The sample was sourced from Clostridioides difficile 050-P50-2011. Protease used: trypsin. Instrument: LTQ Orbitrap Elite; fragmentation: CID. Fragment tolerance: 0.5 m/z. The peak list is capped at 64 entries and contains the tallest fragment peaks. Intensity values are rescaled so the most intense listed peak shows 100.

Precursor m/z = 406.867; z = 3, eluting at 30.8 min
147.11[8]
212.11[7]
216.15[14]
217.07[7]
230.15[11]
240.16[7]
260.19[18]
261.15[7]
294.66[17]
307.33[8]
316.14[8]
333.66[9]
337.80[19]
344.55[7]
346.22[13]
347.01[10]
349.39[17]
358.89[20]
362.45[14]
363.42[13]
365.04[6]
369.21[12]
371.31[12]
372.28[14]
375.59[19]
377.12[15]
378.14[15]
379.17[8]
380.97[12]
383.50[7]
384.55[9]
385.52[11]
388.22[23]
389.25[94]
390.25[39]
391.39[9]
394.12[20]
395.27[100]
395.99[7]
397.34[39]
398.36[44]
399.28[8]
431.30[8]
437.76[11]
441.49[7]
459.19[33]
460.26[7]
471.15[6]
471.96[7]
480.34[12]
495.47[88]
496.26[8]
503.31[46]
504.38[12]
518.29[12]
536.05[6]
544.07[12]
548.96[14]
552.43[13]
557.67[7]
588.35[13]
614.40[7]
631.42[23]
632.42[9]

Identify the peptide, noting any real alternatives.
1. SEEIEQNELK | firm, 99%

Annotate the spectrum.
147.11 -> y(1) | 260.19 -> y(2) | 389.25 -> y(3) | 503.31 -> y(4) | 631.42 -> y(5) | 316.14 -> y(5)++ | 380.97 -> y(6)++ | 346.22 -> b(3) | 459.19 -> b(4) | 588.35 -> b(5) | 294.66 -> b(5)++ | 358.89 -> b(6)++ | 480.34 -> b(8)++ | 460.26 -> b(4) 13C | 504.38 -> y(4) 13C | 632.42 -> y(5) 13C

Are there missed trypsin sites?
No site was missed.